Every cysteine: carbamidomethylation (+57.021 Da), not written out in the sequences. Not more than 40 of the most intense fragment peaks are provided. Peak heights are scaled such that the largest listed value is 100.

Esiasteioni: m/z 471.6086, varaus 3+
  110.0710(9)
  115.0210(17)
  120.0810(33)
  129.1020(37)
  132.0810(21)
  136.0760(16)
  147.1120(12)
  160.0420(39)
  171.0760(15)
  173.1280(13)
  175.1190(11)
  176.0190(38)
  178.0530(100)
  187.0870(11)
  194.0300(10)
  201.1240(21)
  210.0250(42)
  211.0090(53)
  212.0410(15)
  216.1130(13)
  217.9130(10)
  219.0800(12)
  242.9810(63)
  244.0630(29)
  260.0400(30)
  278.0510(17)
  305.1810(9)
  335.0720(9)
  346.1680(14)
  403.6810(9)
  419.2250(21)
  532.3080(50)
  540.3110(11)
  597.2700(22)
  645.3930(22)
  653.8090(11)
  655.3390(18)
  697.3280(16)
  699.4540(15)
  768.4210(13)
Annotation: y1-H2O+ at 129.10, y1+ at 147.11, a2+ at 201.12, y3+ at 305.18, y4+ at 419.23, y5+ at 532.31, y6+ at 645.39, b6+ at 655.34, b7+ at 768.42
Candidates, best first:
* DIKPSNLLINSAK (99%)
Theoretical neutral mass: 1411.8035 Da | Error: +0.3 ppm | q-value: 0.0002

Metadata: Material from Arabidopsis thaliana was analysed. Arabidopsis plants expressing tagged URT1 or a mutant form (m1URT1) were used for immunoprecipitation with formaldehyde crosslinking, followed by LC-MS/MS to find URT1 interacting proteins. Tagged-URT1 pull-downs were compared with control pull-downs from Col-0 or GFP-only plants. Digestion: trypsin.